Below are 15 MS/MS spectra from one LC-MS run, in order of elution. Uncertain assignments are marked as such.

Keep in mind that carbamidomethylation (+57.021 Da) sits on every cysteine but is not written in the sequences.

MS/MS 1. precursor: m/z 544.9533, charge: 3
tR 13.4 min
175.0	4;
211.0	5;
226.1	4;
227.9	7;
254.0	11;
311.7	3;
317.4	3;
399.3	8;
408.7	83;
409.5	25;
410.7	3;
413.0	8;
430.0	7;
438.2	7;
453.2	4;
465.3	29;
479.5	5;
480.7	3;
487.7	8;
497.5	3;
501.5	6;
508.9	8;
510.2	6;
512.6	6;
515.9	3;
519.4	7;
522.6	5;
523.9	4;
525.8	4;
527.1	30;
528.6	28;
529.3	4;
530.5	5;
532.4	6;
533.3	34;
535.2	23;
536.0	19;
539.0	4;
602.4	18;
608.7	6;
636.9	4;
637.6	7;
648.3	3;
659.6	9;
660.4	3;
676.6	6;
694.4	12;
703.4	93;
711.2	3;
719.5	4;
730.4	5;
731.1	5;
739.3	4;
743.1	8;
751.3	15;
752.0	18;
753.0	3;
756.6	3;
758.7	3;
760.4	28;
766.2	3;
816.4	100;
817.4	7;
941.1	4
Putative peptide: LNSDGSTVKGEPSTLK, very high, 99%
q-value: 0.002 | Neutral mass: 1631.838 Da
Annotated peaks:
530.5  y10^2
536.0  b11-H2O^2
602.4  y12^2
636.9  b13^2
659.6  y13^2
694.4  y14-H2O^2
703.4  y14^2
760.4  y15^2

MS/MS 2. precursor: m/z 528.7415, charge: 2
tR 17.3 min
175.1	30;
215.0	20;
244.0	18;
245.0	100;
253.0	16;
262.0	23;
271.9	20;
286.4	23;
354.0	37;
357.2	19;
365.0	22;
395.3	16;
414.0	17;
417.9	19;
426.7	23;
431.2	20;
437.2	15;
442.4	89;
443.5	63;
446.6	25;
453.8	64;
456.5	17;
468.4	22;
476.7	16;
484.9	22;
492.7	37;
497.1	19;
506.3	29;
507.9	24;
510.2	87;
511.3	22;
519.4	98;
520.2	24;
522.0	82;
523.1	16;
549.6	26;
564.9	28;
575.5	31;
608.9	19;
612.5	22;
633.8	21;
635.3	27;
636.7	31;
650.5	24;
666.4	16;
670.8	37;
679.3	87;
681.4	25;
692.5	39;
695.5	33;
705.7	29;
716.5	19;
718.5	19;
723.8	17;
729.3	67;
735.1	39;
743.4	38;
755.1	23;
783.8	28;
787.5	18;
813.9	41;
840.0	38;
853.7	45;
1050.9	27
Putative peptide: GFSESGPYGR, high, 90%
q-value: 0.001 | Neutral mass: 1055.468 Da
Annotated peaks:
175.1  y1
395.3  y3
492.7  y4
549.6  y5
636.7  y6

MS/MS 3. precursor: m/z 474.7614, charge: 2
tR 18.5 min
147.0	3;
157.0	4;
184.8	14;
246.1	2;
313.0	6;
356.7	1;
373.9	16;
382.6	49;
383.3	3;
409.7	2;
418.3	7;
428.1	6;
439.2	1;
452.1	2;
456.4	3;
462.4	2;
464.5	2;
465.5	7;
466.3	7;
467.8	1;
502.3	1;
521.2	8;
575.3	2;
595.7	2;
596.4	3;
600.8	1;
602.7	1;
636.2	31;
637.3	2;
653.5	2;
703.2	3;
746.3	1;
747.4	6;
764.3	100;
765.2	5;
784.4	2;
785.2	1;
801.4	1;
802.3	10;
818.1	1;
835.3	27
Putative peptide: IAQDFQVK, very high, 99%
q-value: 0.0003 | Neutral mass: 947.508 Da
Annotated peaks:
147.0  y1
157.0  a2
184.8  b2
246.1  y2
313.0  b3
373.9  y6-H2O^2
382.6  y6^2
418.3  y7^2
428.1  b4
521.2  y4
575.3  b5
636.2  y5
637.3  y5+i
703.2  b6
747.4  y6-NH3
764.3  y6
765.2  y6+i
802.3  b7
835.3  y7

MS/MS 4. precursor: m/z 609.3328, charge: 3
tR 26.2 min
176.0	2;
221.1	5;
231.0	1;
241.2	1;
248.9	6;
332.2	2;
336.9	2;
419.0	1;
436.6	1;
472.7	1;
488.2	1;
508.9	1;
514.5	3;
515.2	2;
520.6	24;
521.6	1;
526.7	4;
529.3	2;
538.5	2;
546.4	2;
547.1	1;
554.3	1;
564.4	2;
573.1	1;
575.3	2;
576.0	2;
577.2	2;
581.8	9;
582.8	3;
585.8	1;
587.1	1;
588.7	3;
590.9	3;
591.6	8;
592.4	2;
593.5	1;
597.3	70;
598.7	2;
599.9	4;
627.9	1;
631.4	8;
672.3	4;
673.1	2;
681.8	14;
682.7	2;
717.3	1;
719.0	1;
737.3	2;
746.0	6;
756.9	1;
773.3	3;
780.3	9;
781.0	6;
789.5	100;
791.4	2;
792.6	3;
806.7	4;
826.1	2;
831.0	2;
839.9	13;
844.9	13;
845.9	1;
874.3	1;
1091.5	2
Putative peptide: FTSQTVAFSGKPSVTIR, very high, 99%
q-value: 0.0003 | Neutral mass: 1824.977 Da
Annotated peaks:
221.1  a2
526.7  y15^3
581.8  y11^2
631.4  y12^2
672.3  y6
681.8  y13^2
746.0  y14^2
789.5  y15^2
831.0  y16-H2O^2
839.9  y16^2

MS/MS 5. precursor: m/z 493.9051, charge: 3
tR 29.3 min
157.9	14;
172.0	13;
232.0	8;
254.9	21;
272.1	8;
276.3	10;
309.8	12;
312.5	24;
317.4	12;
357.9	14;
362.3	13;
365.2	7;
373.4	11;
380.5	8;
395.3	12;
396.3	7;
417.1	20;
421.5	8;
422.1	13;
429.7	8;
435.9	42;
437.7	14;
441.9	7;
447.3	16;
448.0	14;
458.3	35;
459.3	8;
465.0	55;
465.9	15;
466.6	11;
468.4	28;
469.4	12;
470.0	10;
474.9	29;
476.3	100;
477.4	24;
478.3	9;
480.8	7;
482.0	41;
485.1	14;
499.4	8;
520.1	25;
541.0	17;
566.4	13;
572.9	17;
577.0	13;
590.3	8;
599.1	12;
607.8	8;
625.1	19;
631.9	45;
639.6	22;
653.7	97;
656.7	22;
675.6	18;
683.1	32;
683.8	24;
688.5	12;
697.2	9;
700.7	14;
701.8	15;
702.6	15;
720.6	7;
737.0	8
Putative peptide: SSGPISFDRGWDR, moderate, 80% or other, very low, 20%
Neutral mass: 1478.693 Da
Annotated peaks:
232.0  b3
272.1  y2-H2O
435.9  y11^3
465.0  y12^3
476.3  y3 or y7^2
625.1  y10^2
653.7  y11^2 or b12^2

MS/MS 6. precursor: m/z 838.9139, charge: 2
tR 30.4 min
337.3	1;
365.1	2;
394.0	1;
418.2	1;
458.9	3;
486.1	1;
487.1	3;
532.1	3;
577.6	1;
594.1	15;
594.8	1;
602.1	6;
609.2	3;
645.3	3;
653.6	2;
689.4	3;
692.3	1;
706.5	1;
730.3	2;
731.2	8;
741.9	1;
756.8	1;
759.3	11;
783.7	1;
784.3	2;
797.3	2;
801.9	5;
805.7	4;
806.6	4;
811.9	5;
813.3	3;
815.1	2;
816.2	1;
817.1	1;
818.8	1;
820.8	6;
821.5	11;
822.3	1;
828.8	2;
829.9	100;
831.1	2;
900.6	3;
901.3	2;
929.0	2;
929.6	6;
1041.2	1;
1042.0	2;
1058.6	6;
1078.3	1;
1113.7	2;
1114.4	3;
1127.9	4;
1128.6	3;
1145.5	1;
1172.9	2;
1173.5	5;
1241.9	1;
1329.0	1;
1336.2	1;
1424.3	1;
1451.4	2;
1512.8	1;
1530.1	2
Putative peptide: QPDYDEVANLNSIAK, very high, 99%
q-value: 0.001 | Neutral mass: 1675.813 Da
Annotated peaks:
487.1  b4-NH3
532.1  y5
602.1  b5-NH3
645.3  y6
730.3  b6-H2O
731.2  b6-NH3
759.3  y7
813.3  y8-NH3
829.9  parent-H2O^2
929.6  y9
1058.6  y10
1173.5  y11

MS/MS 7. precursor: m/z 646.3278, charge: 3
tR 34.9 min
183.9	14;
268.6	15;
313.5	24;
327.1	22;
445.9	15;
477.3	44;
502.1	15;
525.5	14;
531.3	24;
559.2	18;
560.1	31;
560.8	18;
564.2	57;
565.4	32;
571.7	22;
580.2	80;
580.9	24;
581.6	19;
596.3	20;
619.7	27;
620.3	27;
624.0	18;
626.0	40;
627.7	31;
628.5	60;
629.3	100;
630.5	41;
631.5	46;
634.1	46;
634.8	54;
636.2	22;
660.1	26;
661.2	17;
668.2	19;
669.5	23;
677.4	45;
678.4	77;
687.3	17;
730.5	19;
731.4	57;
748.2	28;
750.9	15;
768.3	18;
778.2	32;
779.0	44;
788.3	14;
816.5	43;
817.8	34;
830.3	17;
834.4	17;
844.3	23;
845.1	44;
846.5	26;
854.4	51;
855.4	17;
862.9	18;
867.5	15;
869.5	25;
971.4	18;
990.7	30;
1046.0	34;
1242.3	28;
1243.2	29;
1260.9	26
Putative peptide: TETTDLGVTQLTLSNGMR, high, 90%
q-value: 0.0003 | Neutral mass: 1935.962 Da
Annotated peaks:
477.3  y4
560.8  y10^2
564.2  y5
580.2  b11^2
677.4  y6
678.4  b13-H2O^2
778.2  y7
779.0  b15-H2O^2
788.3  b15^2
816.5  b16^2

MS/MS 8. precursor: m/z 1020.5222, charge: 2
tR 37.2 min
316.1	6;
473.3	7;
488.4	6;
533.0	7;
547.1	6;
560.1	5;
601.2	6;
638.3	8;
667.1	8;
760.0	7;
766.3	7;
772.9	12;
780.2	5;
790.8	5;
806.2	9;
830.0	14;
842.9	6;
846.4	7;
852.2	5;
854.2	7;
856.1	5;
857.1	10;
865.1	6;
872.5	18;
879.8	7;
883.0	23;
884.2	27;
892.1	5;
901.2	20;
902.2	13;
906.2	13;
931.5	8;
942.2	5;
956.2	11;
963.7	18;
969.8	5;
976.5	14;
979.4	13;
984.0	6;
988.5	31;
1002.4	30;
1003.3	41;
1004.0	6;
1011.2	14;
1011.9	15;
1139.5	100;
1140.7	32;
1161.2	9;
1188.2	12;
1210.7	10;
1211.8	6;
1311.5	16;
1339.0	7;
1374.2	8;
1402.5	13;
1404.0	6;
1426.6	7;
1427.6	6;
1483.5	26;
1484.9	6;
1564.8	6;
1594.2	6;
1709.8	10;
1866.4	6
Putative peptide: MLALQGDTAPYLQNSYVR, very high, 99%
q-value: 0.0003 | Neutral mass: 2039.030 Da
Annotated peaks:
316.1  b3
638.3  y5
766.3  y6
806.2  y14^2
884.2  b9-NH3
901.2  b9
902.2  b9+i
1011.2  parent-H2O^2
1139.5  y9
1140.7  y9+i
1311.5  y11
1402.5  b13
1426.6  y12
1427.6  y12+i
1483.5  y13

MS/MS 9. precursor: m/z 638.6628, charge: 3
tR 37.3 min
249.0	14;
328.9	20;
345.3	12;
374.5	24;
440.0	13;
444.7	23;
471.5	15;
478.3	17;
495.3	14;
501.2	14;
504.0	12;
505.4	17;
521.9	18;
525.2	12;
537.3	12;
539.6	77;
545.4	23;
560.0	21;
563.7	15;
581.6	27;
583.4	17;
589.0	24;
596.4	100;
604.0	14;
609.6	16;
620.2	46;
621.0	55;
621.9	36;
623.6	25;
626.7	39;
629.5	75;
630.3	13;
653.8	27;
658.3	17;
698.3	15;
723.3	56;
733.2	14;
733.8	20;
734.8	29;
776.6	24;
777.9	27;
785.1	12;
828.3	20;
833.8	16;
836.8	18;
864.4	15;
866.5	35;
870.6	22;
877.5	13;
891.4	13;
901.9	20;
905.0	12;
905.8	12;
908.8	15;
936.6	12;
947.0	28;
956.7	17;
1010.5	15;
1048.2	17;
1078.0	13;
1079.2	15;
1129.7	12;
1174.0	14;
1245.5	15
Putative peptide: IDRNDLTSYINYTGLR, high, 90%
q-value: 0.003 | Neutral mass: 1912.967 Da
Annotated peaks:
345.3  y3
539.6  b9^2
596.4  b10^2
653.8  b11^2
723.3  y6
734.8  b12^2
776.6  b13-H2O^2
828.3  b7
870.6  b15^2

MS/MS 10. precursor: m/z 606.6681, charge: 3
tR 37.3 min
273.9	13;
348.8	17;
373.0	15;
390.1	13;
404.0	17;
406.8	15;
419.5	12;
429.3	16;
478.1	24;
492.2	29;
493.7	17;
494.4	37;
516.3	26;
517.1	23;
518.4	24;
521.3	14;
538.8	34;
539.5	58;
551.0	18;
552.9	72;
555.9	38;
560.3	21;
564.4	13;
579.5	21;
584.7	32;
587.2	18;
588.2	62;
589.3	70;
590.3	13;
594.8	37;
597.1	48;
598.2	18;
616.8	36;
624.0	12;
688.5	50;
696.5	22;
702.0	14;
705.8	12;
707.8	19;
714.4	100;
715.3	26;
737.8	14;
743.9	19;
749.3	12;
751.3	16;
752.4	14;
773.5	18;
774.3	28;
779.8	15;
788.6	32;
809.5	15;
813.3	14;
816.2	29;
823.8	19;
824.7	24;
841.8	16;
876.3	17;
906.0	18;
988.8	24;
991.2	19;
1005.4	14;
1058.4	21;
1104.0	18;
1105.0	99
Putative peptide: VYKESLGVDIPTPFPR, high, 90%
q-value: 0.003 | Neutral mass: 1816.982 Da
Annotated peaks:
516.3  y4
521.3  y9^2
552.9  b10^2
589.3  b5-H2O
590.3  b5-H2O+i
714.4  y6
715.3  y6+i
809.5  y7-H2O
876.3  b8

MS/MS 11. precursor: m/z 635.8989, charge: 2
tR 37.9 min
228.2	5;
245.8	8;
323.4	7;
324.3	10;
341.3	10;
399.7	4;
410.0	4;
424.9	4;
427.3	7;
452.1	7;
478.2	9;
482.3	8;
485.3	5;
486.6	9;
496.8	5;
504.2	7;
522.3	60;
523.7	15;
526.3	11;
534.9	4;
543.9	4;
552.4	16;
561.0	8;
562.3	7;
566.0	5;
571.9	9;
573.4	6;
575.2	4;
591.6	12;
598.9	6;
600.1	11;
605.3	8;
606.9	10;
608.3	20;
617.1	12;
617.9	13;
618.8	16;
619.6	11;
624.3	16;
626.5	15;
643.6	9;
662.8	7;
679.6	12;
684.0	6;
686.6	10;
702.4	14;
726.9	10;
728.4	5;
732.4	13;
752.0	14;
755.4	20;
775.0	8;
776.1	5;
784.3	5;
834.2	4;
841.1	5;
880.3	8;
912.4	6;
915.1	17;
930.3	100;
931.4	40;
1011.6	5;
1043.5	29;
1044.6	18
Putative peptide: VKLPFGIAQIGK, high, 90%
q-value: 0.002 | Neutral mass: 1269.783 Da
Annotated peaks:
228.2  b2
324.3  b3-NH3
341.3  b3
522.3  y10^2
624.3  b6-H2O
686.6  y7
755.4  b7
912.4  y9-H2O
930.3  y9
931.4  y9+i
1043.5  y10
1044.6  y10+i

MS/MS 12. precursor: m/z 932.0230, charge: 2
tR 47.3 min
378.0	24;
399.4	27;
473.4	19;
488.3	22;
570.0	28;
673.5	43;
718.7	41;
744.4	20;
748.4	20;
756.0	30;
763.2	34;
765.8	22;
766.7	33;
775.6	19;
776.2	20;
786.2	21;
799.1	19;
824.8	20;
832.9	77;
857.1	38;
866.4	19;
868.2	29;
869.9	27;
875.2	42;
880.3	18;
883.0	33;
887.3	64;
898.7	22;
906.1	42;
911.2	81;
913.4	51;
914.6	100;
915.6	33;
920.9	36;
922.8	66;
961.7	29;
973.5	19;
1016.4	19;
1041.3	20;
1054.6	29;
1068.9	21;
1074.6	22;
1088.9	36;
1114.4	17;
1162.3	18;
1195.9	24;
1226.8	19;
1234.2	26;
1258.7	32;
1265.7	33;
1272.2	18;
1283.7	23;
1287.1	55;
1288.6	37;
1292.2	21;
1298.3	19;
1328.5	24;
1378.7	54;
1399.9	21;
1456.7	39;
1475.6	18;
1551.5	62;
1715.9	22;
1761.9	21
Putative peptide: VVIYTPANLTLLGTMEK, high, 90%
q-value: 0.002 | Neutral mass: 1862.031 Da
Annotated peaks:
673.5  b6
744.4  b7
776.2  y14^2
832.9  y15^2
883.0  y16^2
922.8  parent-H2O^2
1456.7  b14
1551.5  y14

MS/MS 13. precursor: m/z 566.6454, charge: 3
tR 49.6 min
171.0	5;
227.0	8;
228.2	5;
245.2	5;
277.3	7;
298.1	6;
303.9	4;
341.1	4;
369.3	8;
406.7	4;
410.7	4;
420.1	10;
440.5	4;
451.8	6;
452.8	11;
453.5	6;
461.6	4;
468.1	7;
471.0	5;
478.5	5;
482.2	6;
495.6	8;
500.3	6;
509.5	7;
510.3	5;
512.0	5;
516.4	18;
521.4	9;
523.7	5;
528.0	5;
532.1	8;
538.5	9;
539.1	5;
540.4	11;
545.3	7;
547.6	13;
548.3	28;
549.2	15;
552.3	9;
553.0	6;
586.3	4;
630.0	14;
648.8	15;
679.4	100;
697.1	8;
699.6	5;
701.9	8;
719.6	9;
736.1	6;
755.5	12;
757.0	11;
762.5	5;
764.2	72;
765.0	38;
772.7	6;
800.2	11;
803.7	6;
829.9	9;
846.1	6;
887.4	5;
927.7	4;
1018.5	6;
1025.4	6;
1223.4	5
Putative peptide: VAGIVSFPGWHWLTK, very high, 99%
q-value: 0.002 | Neutral mass: 1696.914 Da
Annotated peaks:
171.0  b2
341.1  b4
440.5  b5
547.6  y4
586.3  y9^2
630.0  y10^2
679.4  y11^2
736.1  y12^2
755.5  y13-H2O^2
764.2  y13^2
800.2  y14^2

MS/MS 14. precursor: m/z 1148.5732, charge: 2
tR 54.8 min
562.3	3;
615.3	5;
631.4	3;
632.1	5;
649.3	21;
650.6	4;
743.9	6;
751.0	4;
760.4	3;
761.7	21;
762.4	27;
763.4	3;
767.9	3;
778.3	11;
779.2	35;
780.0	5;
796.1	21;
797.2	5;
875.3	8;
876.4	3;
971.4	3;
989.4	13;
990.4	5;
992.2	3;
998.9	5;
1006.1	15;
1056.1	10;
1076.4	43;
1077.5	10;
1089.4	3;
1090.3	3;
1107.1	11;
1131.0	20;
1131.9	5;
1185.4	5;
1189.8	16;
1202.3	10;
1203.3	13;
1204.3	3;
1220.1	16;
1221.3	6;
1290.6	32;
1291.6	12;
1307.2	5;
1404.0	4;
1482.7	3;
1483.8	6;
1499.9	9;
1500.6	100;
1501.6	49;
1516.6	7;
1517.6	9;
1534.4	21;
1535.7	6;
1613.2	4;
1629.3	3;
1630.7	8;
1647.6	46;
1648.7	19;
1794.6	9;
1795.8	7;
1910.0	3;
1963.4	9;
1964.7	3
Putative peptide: NANSDFFPITISNILSNDGTR, high, 90%
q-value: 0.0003 | Neutral mass: 2295.132 Da
Annotated peaks:
562.3  y5
649.3  y6 or b6
762.4  y7
763.4  y7+i
778.3  b7-H2O
779.2  b7-NH3
780.0  b7-NH3+i
796.1  b7
797.2  b7+i
875.3  y8
876.4  y8+i
971.4  y9-H2O
989.4  y9 or b9-NH3
998.9  y18^2
1006.1  b9
1056.1  y19^2
1076.4  y10
1077.5  y10+i
1089.4  b10-H2O
1107.1  b10
1202.3  b11-H2O
1203.3  b11-NH3
1204.3  b11-NH3+i
1290.6  y12
1291.6  y12+i
1482.7  y14-H2O
1500.6  y14
1501.6  y14+i
1516.6  b14-H2O
1517.6  b14-NH3
1534.4  b14
1647.6  y15
1648.7  y15+i
1794.6  y16
1795.8  y16+i
1910.0  y17

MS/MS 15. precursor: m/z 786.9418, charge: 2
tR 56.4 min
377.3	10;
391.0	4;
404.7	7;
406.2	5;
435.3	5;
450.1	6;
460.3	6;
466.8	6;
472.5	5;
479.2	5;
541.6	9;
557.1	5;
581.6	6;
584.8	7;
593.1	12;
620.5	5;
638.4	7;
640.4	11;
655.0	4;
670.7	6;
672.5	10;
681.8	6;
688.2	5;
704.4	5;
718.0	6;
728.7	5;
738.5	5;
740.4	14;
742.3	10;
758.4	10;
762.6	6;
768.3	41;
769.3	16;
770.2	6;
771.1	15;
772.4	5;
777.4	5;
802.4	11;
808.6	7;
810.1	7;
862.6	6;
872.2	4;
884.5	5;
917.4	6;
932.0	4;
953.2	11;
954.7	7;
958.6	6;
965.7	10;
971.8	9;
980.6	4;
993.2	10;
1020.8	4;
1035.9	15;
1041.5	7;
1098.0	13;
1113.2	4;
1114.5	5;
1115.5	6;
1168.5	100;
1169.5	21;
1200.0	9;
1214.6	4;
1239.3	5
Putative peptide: YGLAPLGVGWVVWR, high, 90%
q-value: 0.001 | Neutral mass: 1571.869 Da
Annotated peaks:
460.3  y3
672.5  b7
802.4  y6
958.6  y8
1168.5  y10
1169.5  y10+i

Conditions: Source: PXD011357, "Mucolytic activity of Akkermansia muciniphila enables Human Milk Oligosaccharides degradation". Organism: Akkermansia muciniphila ATCC BAA-835. Sample details: strain: Muc T (ATCC BAA-835); material: cells; genotype: wild type; medium: basal medium with 0.5% purified mucin; time: 15 h. Enzymatic digestion was performed using trypsin. These are CID spectra acquired on LTQ Orbitrap. Fragment tolerance: 0.5 m/z.